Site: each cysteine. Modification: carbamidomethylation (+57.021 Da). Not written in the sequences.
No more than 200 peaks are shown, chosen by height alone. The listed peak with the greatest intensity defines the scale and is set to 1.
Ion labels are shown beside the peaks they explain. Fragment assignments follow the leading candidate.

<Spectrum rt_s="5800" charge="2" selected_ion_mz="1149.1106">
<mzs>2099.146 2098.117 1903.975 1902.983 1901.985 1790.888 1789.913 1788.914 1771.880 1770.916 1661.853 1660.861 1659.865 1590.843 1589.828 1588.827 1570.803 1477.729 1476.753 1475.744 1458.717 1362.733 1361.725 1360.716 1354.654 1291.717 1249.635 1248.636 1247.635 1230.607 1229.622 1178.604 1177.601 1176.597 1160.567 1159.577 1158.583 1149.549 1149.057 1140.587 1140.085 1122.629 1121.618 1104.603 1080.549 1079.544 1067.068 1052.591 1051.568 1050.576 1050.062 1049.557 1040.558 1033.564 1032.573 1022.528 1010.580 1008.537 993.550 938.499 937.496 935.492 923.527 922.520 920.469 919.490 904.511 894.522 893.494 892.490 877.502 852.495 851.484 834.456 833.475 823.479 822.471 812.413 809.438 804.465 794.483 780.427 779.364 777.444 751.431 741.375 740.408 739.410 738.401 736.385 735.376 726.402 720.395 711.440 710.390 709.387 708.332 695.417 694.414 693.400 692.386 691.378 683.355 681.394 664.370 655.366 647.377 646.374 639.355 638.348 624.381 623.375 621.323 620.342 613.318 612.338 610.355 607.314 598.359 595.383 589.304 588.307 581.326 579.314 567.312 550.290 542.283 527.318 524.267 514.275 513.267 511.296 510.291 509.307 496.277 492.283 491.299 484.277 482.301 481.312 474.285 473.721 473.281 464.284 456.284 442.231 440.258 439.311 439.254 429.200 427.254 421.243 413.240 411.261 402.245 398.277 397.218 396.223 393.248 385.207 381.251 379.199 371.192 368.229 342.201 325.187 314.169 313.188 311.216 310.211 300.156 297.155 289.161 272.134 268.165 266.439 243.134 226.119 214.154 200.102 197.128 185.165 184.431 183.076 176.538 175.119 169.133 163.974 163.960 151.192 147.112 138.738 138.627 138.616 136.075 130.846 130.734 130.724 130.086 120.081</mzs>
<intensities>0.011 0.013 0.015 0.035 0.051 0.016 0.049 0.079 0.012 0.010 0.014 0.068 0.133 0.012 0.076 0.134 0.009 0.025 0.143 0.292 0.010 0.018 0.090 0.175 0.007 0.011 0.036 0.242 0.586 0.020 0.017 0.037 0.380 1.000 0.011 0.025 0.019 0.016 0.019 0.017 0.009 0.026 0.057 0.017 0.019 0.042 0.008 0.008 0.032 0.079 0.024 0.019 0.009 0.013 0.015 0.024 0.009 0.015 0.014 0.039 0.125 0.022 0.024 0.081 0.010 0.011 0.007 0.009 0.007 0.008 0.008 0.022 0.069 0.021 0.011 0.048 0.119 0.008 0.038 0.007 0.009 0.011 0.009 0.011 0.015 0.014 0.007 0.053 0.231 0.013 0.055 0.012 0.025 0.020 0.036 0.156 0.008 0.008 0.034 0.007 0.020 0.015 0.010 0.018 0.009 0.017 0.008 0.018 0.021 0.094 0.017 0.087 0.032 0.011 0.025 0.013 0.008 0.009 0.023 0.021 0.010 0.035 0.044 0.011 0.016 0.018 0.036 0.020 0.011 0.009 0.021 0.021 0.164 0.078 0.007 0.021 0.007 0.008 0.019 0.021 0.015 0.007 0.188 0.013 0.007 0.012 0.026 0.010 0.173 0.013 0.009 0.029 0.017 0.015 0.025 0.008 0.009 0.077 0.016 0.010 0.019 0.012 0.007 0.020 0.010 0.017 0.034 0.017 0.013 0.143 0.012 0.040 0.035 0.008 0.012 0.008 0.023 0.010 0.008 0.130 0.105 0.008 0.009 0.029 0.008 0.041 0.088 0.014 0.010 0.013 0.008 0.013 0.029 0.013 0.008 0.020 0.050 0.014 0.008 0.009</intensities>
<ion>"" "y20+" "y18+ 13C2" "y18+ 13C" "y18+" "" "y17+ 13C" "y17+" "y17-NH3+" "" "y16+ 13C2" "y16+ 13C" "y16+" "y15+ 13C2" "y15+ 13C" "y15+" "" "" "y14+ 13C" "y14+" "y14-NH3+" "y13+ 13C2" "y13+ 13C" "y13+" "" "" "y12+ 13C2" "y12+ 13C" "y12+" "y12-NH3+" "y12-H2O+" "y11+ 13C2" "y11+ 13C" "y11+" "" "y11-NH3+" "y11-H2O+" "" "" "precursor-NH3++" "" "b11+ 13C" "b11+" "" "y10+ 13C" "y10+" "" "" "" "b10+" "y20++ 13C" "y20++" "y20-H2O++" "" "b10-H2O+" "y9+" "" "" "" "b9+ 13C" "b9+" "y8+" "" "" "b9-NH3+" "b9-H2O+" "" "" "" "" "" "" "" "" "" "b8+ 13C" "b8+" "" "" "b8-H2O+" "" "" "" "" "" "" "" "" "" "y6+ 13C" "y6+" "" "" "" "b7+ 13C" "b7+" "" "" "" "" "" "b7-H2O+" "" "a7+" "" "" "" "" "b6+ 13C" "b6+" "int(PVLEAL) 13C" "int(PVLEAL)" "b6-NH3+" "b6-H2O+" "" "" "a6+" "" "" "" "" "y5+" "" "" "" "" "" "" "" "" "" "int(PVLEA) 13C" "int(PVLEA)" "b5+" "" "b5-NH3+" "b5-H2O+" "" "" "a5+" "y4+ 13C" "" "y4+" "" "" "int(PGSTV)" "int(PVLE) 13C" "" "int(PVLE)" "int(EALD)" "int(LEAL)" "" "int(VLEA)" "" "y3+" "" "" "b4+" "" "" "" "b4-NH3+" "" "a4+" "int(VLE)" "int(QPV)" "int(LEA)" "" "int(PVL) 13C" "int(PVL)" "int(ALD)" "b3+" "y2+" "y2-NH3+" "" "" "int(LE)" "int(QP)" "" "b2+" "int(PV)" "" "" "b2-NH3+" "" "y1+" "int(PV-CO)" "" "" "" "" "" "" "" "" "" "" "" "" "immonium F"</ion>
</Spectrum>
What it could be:
1. AQPVLEALDIAPGSTVFDALNR, 99%
Molecular formula: C102H165N27O33
Intensity explained: 78%
Bonds covered: 19 of 21
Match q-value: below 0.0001
From protein: phosphoribosylformylglycinamidine synthase (AXG93_2015s1190, A0A176W4C9)
Observed mass: 2296.207 Da

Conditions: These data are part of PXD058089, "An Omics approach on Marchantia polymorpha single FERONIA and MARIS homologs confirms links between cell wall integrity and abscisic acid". The analysed material came from Marchantia polymorpha. Experimental condition: run type: fraction series; material: thallus with rhizoids; pooled conditions: Tak-1, Tak-2, Mpfer-1, Mpmri-1; extract: strong cation exchange fractionation; fraction: SCX fraction 8. The proteins underwent trypsin digestion. Run on Q Exactive Plus, fragmented with HCD.